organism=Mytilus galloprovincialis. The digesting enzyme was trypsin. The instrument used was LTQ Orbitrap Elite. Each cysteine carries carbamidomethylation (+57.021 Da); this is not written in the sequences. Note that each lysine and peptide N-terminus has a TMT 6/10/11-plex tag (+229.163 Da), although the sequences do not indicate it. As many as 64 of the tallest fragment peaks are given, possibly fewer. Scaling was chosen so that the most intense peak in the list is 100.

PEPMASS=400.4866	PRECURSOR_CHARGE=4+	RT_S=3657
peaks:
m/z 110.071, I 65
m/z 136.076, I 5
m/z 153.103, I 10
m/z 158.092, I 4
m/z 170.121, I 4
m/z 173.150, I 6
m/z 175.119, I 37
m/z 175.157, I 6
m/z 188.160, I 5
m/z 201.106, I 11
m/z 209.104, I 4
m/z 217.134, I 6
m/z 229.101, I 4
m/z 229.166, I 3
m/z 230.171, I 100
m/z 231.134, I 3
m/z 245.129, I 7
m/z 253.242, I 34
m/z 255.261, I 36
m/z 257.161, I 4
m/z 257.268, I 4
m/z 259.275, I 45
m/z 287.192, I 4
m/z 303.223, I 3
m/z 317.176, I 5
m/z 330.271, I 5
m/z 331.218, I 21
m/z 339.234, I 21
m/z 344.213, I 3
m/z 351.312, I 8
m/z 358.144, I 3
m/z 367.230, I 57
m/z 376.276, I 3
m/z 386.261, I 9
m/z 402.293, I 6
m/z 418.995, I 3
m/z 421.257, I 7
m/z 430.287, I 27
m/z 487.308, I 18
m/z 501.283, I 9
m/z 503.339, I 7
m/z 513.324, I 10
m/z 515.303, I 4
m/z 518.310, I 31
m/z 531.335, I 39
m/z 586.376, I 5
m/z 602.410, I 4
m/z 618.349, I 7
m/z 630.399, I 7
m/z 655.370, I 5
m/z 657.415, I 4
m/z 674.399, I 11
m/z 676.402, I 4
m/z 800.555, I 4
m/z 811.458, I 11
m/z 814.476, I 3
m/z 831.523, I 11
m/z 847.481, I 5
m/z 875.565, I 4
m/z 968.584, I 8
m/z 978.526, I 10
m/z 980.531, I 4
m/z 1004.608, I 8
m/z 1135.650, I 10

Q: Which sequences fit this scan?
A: HPMEKPFVR (prob. 0.99)

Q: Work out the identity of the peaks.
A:
110.07 H immonium
158.09 y1-NH3
175.12 y1
230.17 intact tag
257.16 y2-NH3
339.23 a1
358.14 internal PME
367.23 b1
421.26 y3
501.28 y4-NH3
518.31 y4
618.35 internal MEK
875.57 y5
1004.61 y6
1135.65 y7

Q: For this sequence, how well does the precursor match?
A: The error is +0.3 ppm, given a calculated m/z of 400.4865.

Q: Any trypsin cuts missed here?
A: No site was missed.

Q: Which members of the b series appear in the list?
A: b1.